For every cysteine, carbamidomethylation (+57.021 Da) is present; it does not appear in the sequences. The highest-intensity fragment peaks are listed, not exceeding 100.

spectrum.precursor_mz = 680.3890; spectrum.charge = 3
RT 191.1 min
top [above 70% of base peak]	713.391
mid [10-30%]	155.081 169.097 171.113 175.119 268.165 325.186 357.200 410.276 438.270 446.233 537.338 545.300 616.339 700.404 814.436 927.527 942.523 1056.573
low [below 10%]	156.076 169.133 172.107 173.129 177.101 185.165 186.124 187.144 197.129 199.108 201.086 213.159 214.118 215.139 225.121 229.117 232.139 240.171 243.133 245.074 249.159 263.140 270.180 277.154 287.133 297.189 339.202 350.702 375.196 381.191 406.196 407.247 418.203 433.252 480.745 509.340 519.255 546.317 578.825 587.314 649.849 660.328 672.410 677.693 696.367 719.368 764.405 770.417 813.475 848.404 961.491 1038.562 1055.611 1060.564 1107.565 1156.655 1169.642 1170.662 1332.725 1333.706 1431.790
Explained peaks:
ion	m/z
PG internal	155.081
PA internal	169.097
VP-CO internal	169.133
b2	171.113
y1	175.119
IV-CO internal	185.165
LT-CO internal	187.144
VP internal	197.129
TP internal	199.108
AE internal	201.086
IV internal	213.159
LT internal	215.139
LE-H2O internal	225.121
a3	240.171
LE internal	243.133
YL-CO internal	249.159
VY internal	263.140
b3	268.165
GIV internal	270.180
YL internal	277.154
y2-NH3	287.133
a4	297.189
b4	325.186
PAVA internal	339.202
y7++	357.200
y3	375.196
YLE internal	406.196
a5	410.276
b5	438.270
y4	446.233
PGLGIV internal	537.338
y5	545.300
y6	616.339
y7-NH3	696.367
y7	713.391
y8	814.436
y9	927.527
y10-H2O	1038.562
y10	1056.573
y11	1169.642
y12	1332.725
y13	1431.790
Best hit: AVPGLGIVYLELTPAVAAER
Confidence in the match: 99%
Next best: none found
Formula: C94H155N23O27; Theoretical neutral mass: 2038.1463 Da; Error: -0.5 ppm; Bonds covered: 16 of 19; Protein's organism: Pseudomonas aeruginosa; Measured neutral mass: 2038.145 Da; Stretches of unproven order: A1-V2, G6-I7, A18-E19

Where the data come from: The sample originates from Pseudomonas aeruginosa PAO1. Recorded for this sample: material: cells; medium: M9 minimal medium; time: 16 h (mid-log phase). Proteolytic enzyme: trypsin. Spectrometer: Q Exactive.